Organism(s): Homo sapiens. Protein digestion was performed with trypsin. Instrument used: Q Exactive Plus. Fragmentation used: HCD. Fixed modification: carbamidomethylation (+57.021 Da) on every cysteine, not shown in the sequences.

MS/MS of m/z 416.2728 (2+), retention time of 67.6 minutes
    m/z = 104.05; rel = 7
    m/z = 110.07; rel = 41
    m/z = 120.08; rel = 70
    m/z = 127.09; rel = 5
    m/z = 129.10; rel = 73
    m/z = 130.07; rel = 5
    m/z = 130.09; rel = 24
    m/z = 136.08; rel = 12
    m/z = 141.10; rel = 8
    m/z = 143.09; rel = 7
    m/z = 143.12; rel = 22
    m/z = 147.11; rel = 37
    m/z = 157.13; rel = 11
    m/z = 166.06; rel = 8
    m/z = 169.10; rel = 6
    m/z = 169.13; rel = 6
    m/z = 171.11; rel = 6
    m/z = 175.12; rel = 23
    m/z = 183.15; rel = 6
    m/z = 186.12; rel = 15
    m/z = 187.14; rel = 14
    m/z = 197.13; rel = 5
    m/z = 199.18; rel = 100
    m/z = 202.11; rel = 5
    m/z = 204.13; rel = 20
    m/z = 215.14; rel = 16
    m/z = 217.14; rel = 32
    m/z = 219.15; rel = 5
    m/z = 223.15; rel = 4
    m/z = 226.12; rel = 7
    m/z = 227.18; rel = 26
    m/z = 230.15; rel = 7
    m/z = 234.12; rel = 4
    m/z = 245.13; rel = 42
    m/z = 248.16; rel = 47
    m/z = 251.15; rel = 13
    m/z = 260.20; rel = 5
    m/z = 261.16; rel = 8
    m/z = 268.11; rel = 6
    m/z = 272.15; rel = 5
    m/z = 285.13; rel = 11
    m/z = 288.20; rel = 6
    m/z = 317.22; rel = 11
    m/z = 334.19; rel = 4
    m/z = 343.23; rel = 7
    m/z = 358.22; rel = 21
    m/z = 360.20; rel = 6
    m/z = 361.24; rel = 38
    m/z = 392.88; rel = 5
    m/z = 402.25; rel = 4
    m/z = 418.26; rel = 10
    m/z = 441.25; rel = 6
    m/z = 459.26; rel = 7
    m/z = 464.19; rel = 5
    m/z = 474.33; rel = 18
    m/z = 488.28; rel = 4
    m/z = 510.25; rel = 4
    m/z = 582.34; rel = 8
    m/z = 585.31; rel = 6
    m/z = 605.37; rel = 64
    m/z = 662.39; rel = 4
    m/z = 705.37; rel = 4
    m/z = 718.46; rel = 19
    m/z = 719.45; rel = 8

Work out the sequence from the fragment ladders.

From precursor m/z 416.2728 and charge 2+, the neutral mass comes to 830.531 Da.

The y ladder begins at 19.018 (water plus a proton) and is read from the C-terminus:
y1 147.11: +128.09 = K
y2 248.16: +101.05 = T
y3 361.24: +113.08 = L/I
y4 474.33: +113.09 = L/I
y5 605.37: +131.04 = M
y6 718.46: +113.09 = L/I
From: last y ion; to: whole peptide (MH+); difference: 113.08 = L/I

We read the b series from the N-terminus, starting from a proton (1.007):
b2 227.18: +226.17 = maybe L/I + L/I
b3 358.22: +131.04 = M

Peptide: LLMILTK | calculated mass: 830.530 Da. Telling L from I takes more than these masses.

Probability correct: 0.99
Ions assigned:
  147.11 y1 +K
  248.16 y2 +T
  361.24 y3 +L
  474.33 y4 +I
  605.37 y5 +M
  718.46 y6 +L
  227.18 b2 +LL
  358.22 b3 +M
  129.10 y1-H2O
  130.09 y1-NH3
  230.15 y2-H2O
  343.23 y3-H2O
  199.18 a2
  459.26 internal MILT
  104.05 Imm-M